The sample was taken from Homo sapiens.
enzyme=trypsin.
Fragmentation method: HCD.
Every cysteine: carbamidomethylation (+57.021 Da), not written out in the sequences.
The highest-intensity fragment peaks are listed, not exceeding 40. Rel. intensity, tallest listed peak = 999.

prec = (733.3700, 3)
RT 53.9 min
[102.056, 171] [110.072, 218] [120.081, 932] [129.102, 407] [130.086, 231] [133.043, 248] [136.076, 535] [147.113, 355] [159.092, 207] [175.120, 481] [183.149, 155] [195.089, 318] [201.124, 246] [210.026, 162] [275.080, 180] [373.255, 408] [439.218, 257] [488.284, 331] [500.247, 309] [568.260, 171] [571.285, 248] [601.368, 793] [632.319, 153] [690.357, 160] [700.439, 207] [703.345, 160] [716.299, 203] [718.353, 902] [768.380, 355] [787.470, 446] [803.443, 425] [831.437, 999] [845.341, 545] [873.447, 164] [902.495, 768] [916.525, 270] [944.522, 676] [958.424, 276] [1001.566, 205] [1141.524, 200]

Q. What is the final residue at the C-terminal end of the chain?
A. K, lysine.

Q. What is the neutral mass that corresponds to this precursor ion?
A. 2197.088 Da; that is (m/z − 1.00728) times 3.

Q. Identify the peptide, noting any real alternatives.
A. RVEDAFILICNVSLEYEK, probability 90%

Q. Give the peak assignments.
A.
m/z 831.437: b7
m/z 120.081: b2-NH3++
m/z 718.353: b6
m/z 944.522: b8
m/z 136.076: imm. Y
m/z 803.443: a7
m/z 129.102: y1-H2O
m/z 147.113: y1
m/z 768.380: y6
m/z 500.247: b4
m/z 916.525: a8
m/z 439.218: y3
m/z 133.043: imm. C(cam)
m/z 571.285: b5
m/z 201.124: internal SL
m/z 130.086: y1-NH3
m/z 1141.524: y9
m/z 275.080: internal CN
m/z 102.056: imm. E
m/z 568.260: y4
m/z 690.357: a6

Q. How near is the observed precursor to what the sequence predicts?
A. The m/z should be 733.3769 in theory, so the error is -9.4 ppm.

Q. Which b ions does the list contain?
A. b4, b5, b6, b7 and b8.